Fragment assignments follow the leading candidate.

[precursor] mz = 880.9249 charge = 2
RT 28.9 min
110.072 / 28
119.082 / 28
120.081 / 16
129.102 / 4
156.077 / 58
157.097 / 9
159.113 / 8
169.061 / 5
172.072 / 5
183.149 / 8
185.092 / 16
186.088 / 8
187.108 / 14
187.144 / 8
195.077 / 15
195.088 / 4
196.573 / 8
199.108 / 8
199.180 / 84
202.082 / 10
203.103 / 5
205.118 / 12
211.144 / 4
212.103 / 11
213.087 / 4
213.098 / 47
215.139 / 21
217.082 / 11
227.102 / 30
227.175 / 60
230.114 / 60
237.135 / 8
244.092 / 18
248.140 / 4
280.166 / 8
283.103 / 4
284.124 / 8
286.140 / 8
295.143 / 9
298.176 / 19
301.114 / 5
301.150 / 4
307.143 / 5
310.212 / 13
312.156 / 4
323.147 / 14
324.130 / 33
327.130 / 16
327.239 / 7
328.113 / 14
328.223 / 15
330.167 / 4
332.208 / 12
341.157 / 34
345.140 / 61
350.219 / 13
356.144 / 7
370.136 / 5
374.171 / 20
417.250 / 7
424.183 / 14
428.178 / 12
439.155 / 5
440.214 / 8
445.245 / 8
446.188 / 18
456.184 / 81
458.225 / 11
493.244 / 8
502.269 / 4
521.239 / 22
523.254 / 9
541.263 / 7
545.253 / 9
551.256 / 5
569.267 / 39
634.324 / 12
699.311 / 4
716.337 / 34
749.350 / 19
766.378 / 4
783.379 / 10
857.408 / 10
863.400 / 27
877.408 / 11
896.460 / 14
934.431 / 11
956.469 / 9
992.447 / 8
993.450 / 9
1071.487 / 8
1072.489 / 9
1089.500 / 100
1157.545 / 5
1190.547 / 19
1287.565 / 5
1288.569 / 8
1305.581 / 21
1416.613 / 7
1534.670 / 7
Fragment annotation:
- imm(H), 110.072
- imm(F), 120.081
- y1, 156.077
- internal QG, 186.088
- internal LT-CO, 187.144
- y2-H2O, 195.088
- internal TP, 199.108
- a2, 199.180
- internal TQ-H2O, 212.103
- y2, 213.098
- internal LT, 215.139
- internal DT, 217.082
- internal PE, 227.102
- b2, 227.175
- internal TQ, 230.114
- internal QD, 244.092
- internal FF, 295.143
- internal DQG, 301.114
- b3-H2O, 310.212
- y3-H2O, 323.147
- y3-NH3, 324.130
- internal TQD-H2O, 327.130
- b3, 328.223
- y3, 341.157
- internal TQD, 345.140
- internal PEF, 374.171
- internal EFF, 424.183
- y4-NH3, 439.155
- internal TQDT, 446.188
- y4, 456.184
- internal LTQD, 458.225
- internal PEFF, 521.239
- internal FFID, 523.254
- y9 2+, 545.253
- y5-H2O, 551.256
- y5, 569.267
- internal PEFFI, 634.324
- y6-NH3, 699.311
- y6, 716.337
- internal PEFFID, 749.350
- y7, 863.400
- y8, 992.447
- y8 13C, 993.450
- y9-H2O, 1071.487
- y9-H2O 13C, 1072.489
- y9, 1089.500
- y10, 1190.547
- y11-H2O, 1287.565
- y11, 1305.581
- y12-NH3, 1416.613
- y13, 1534.670
Likeliest peptide: ILTQDTPEFFIDQGH, probability 99%
Molecular formula: C80H117N19O26
Backbone bonds with an ion: 13 of 14
From protein: BPI fold-containing family B member 1 (BPIFB1, Q8TDL5)
Protein positions: 340-354
Residues whose order the peaks leave open: none

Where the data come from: The sample analysed here came from Homo sapiens. Conditions of this sample: material: sputum. Enzyme used for proteolysis: trypsin. Acquisition instrument: Q Exactive HF.